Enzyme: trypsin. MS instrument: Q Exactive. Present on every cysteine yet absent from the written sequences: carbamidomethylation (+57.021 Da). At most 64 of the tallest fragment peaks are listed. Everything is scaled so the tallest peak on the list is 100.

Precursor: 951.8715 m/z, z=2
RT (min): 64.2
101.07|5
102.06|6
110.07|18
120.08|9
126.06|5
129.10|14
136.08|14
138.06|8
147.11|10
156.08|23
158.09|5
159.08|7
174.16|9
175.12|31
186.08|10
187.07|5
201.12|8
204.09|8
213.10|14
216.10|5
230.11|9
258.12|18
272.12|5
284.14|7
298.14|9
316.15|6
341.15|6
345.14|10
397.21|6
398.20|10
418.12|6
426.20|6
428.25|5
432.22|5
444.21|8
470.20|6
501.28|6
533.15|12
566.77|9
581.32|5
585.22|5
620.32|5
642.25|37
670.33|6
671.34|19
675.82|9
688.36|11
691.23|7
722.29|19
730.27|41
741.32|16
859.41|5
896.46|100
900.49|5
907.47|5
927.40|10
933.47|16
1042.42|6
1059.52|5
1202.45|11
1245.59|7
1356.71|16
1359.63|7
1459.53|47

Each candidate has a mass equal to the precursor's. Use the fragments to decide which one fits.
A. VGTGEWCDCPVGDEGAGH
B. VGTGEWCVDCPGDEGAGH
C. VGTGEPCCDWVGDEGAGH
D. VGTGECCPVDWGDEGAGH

C - VGTGEPCCDWVGDEGAGH. Counting the matched b and y ions gives 11 for A, 10 for B, 14 for C and 11 for D.

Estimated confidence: high, 99%
Labelled peaks:
1459.53: y13
730.27: y13 2+
642.25: y7
156.08: y1
110.07: imm. H
741.32: y8
129.10: a2
213.10: y2
533.15: internal-PCCD
1202.45: y11
927.40: y9
345.14: internal-GTGE
444.21: b5
284.14: y3
470.20: y5
341.15: y4
102.06: imm. E
426.20: b5-H2O
418.12: internal-PCC
1042.42: y10
585.22: y6
216.10: internal-GTG
272.12: internal-VGD